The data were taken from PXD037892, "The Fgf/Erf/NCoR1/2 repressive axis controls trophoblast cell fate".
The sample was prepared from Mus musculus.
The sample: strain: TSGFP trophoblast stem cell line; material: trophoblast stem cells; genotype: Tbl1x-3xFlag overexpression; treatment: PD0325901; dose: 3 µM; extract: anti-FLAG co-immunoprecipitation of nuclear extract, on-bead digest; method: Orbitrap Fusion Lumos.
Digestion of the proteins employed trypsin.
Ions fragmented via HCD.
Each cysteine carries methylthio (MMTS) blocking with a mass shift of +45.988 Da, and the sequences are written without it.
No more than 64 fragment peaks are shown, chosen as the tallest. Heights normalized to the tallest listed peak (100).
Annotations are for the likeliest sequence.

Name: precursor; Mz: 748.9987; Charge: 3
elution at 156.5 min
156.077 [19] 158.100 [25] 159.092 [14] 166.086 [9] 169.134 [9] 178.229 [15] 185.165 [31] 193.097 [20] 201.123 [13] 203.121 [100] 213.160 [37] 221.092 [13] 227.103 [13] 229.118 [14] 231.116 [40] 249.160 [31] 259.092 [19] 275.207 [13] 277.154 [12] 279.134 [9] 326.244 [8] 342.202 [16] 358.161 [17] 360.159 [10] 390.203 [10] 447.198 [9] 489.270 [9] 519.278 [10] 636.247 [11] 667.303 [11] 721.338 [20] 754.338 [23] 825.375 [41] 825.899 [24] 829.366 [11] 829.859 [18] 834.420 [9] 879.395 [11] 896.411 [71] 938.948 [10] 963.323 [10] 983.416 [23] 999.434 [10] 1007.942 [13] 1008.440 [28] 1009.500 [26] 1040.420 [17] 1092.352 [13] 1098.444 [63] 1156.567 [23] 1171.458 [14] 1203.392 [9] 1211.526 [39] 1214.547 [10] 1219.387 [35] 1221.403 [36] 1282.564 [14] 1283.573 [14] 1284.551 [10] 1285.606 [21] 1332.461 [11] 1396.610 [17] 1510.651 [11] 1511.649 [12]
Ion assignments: y2 +KK (275.207), y4 +ED (519.278), y6 +SD (721.338), y7 +L (834.420), y8 +C (983.416), y9 +D (1098.444), y10 +I (1211.526), y11 +A (1282.564), y12 +N (1396.610), y13 +N (1510.651), y14²⁺ +F (829.366), y17²⁺ +EEV (1007.942), b2 +MV (231.116), b3 +E (360.159), y17-NH3²⁺ (999.434), a2 (203.121), int(VEE) (358.161), int(FNNA) (447.198), y17²⁺ M+1 (1008.440), y11 M+1 (1283.573), y13 M+1 (1511.649)
Ranking:
- MVEEVFNNAIDCLSDEDKK, almost certain
Calculated monoisotopic mass: 2243.9749 Da | Precursor mass error: -0.3 ppm | Intensity explained: 37% | Bonds covered: 13 of 18 | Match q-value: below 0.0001
Probable second peptide in the scan: VLIMGEAMDLGACK (2+), giving b2 (213.160), b3 (326.244), y10 (1040.420), y11 (1171.458), y12 (1284.551)